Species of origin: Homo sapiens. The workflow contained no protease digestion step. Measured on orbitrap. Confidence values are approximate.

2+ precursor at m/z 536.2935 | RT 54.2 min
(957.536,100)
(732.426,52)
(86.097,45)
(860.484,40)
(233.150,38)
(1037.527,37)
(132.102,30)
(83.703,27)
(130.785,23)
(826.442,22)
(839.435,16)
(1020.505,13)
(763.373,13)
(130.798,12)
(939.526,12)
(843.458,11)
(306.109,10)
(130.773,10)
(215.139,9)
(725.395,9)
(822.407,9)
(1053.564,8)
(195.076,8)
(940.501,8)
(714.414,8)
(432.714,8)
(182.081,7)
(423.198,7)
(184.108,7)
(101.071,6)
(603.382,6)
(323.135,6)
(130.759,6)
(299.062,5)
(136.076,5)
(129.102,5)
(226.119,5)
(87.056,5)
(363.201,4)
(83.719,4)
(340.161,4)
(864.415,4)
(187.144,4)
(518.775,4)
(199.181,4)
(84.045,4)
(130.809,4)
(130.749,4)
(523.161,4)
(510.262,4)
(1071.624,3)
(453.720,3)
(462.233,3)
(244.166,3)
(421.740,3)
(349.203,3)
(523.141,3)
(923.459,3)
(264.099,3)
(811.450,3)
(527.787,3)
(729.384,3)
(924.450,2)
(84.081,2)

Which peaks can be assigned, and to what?
84.045 imm(E-H2O); 86.097 imm(L/I); 87.056 a1; 101.071 imm(Q); 132.102 y1; 184.108 a2; 195.076 b2-NH3; 215.139 y2-H2O; 226.119 int. PQ; 233.150 y2; 323.135 b3-NH3; 340.161 b3; 421.740 y7-H2O^2; 462.233 b8-NH3^2; 603.382 y5; 714.414 y6-H2O; 725.395 int. PQERTL; 732.426 y6; 822.407 b7-NH3; 839.435 b7; 843.458 y7-NH3; 860.484 y7; 923.459 b8-NH3; 939.526 y8-H2O; 957.536 y8

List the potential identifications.
#1 NPQERTLTL | 0.99